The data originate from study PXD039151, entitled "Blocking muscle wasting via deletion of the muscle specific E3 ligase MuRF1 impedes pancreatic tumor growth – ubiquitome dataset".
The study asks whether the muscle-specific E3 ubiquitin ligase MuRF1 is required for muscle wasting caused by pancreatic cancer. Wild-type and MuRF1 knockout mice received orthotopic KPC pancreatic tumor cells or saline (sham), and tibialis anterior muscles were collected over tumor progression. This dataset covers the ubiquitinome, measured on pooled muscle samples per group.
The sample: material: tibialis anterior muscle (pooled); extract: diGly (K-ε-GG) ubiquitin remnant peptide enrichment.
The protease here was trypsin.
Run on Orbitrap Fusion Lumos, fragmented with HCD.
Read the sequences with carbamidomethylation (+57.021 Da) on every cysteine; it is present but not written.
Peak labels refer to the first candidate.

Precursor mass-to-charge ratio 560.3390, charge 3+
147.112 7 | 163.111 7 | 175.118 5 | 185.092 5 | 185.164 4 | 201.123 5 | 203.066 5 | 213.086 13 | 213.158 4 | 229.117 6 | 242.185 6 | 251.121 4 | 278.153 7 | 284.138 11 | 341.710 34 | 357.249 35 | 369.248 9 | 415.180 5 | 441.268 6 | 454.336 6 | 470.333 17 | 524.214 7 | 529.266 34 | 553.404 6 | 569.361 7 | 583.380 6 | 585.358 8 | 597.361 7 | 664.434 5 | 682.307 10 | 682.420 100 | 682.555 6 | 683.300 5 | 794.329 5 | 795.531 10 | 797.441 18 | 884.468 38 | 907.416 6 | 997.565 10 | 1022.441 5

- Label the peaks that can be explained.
  y1 +K (147.112) | y3 +PL (357.249) | y4 +L (470.333) | y5 +D (585.358) | y6 +P (682.420) | y6 2+ (341.710) | y7 +D (797.441) | y8 +S (884.468) | y9 +I (997.565) | b2 +IK (242.185) | b4 +LV (454.336) | b5 +V (553.404) | b7 +EI (795.531) | b6-H2O (664.434) | internal DP-CO (185.092) | internal LV-CO (185.164) | internal IS (201.123) | internal SD (203.066) | internal DP (213.086) | internal LV (213.158) | internal VE (229.117) | internal LVVE (441.268)

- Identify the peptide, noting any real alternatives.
  IKLVVEISDPDLPLK - very strong

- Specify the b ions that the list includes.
  b2, b4, b5 and b7.

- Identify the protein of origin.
  Myosin-binding protein C, fast-type (Mybpc2, Q5XKE0), residues 269 to 283.